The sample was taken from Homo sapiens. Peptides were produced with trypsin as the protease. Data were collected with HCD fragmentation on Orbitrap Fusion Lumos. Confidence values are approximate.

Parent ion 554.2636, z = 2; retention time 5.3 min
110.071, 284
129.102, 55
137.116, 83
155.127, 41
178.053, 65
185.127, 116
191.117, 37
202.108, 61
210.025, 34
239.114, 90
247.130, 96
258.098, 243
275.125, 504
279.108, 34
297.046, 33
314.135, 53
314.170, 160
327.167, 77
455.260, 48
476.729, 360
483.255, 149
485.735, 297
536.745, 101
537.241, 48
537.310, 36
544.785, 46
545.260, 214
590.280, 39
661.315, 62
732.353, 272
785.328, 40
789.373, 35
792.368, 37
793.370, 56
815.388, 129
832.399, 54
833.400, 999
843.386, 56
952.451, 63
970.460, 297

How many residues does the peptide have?
The peptide has 9 residues.

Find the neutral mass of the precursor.
The neutral mass is 1106.513 Da, from (m/z − 1.00728) × 2.

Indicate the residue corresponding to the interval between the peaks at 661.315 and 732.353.
Measured gap 71.038 versus residue mass 71.037: a match to alanine (A).

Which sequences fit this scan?
HHTAAFEER(+10)
Conf.: 99%

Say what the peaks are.
110.071 [immonium H], 185.127 [y1+], 239.114 [int(HT)], 247.130 [a2+], 275.125 [b2+], 314.170 [y2+], 476.729 [y8-H2O++], 485.735 [y8++], 545.260 [p-H2O++], 590.280 [y4+], 661.315 [y5+], 732.353 [y6+], 815.388 [y7-H2O+], 833.400 [y7+], 952.451 [y8-H2O+], 970.460 [y8+]

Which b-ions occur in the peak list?
b2.

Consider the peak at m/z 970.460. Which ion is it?
The m/z 970.460 peak is y8+, meaning the last 8 residues (HTAAFEER), charge 1+.

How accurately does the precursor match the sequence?
The calculated m/z is 554.2639, so the error is -0.6 ppm.